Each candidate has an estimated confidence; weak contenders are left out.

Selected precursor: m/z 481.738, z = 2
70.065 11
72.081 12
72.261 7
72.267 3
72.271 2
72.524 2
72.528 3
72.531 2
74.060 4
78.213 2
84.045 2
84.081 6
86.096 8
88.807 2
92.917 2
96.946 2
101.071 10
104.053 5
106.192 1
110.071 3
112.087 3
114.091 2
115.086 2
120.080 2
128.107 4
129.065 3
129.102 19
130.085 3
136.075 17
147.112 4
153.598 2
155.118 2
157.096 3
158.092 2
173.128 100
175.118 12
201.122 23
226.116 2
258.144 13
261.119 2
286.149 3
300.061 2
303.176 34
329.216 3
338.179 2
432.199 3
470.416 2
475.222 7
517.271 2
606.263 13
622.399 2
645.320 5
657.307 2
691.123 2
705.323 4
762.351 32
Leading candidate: TVGVMGDQR (confident, 99%)
Calculated monoisotopic mass: 961.4651 Da
Intensity explained: 71%
Bond coverage: 6 of 8
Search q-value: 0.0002
Protein match: GMP synthase [glutamine-hydrolyzing] (guaA, A0A0K2GB03)
Position in protein: 449-457
Order not fixed by the main ion series: T1-V2, G6-D7
Fragment ions:
immonium V 72.081
a(1) 74.060
immonium Q-NH3 84.045
immonium Q 101.071
immonium M 104.053
immonium R-NH3 112.087
VG-CO internal 129.102
VG internal 157.096
y(1)-NH3 158.092
a(2) 173.128
y(1) 175.118
b(2) 201.122
b(3) 258.144
y(2)-NH3 286.149
y(2) 303.176
y(4) 475.222
y(5) 606.263
y(6) 705.323
y(7) 762.351

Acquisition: The specimen is from Nitrospira moscoviensis. Sample conditions: run type: fraction series; strain: M-1; genome: NZ_CP011801.1; material: cells; medium: NOB mineral salts medium with nitrite; setting: membrane bioreactor, steady state; extract: soluble protein fraction, high pH reversed-phase fractionated; fraction: high pH fraction 2. The sample was digested using trypsin. Instrument used: Q Exactive.